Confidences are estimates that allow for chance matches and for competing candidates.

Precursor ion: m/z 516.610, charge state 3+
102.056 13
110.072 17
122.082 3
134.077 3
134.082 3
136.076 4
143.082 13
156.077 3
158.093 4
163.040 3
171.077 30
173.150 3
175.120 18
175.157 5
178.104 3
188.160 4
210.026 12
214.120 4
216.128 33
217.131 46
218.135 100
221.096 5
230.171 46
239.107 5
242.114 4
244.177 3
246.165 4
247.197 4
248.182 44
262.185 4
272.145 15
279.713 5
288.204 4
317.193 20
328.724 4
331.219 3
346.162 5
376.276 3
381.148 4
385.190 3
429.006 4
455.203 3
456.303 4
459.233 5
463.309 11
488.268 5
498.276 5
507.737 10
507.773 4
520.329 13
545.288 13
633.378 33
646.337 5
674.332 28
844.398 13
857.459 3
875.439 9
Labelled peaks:
| m/z | ion |
|---|---|
| 376.28 | y1+ |
| 463.31 | y2+ |
| 520.33 | y3+ |
| 633.38 | y4+ |
| 317.19 | y4++ |
| 488.27 | b3+ |
| 545.29 | b4+ |
| 674.33 | b5+ |
| 844.40 | b7+ |
| 857.46 | y7-NH3+ |
| 646.34 | a5+ |
| 242.11 | int P[Oxidation]GA |
| 102.06 | immonium E |
| 230.17 | whole tag |
Assignment: [TMT6plex]-GNSGEP[Oxidation]GAP[Oxidation]GSK[TMT6plex] [0.75]
Precursor neutral mass: 1546.808 Da

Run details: The protease here was trypsin. For these measurements the instrument was Q Exactive HF.